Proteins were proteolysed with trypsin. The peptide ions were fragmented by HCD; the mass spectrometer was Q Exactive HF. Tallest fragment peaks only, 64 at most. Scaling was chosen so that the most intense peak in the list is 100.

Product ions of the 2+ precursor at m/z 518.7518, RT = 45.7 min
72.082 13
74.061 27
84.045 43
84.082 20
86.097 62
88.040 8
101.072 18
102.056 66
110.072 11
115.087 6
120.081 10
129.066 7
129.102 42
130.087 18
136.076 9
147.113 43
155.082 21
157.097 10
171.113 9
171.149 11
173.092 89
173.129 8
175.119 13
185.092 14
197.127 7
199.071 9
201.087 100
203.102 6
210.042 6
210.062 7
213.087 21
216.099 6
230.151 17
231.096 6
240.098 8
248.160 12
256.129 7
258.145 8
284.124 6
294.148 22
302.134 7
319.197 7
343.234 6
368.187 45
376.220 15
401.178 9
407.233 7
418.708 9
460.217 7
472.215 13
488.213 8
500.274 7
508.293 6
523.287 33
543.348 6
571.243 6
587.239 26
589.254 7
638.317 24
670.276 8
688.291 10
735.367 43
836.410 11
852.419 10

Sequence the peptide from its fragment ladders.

Precursor (2+) at m/z 518.7518: neutral mass 1035.489 Da.

y series from the C-terminal end, starting value H2O + H+ (19.018):
y1 147.113: +128.095 = K
y2 248.160: +101.047 = T
y3 319.197: +71.037 = A
y4 376.220: +57.023 = G
y5 523.287: +147.067 = F
y6 638.317: +115.030 = D
y7 735.367: +97.050 = P
y8 836.410: +101.043 = T
Interval from the last y ion to the full peptide (MH+): 200.09 = possibly A + E (order not shown)

Stepping through the b ions from the N-terminus, beginning from a proton (1.007):
b2 201.087: +200.080 = possibly A + E (order not shown)
b3 302.134: +101.047 = T

Partial sequence: (200.080 Da)TPDFGATK.

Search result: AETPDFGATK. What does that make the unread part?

Gap 200.080 -> AE (200.080)
Peptide mass: 1035.487 Da (calculated).

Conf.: 99%
Peak assignments: {"147.113": "y1", "248.160": "y2", "319.197": "y3", "376.220": "y4", "523.287": "y5", "638.317": "y6", "735.367": "y7", "368.187": "y7^2", "836.410": "y8", "418.708": "y8^2", "201.087": "b2", "302.134": "b3", "129.102": "y1-H2O", "130.087": "y1-NH3", "230.151": "y2-H2O", "284.124": "b3-H2O", "173.092": "a2", "101.072": "int. GA-CO", "129.066": "int. GA", "185.092": "int. PD-CO", "203.102": "int. ET-CO", "213.087": "int. PD", "231.096": "int. ET", "488.213": "int. PDFGA", "74.061": "imm. T", "84.045": "imm. E-H2O", "84.082": "imm. K-NH3", "88.040": "imm. D", "102.056": "imm. E", "120.081": "imm. F"}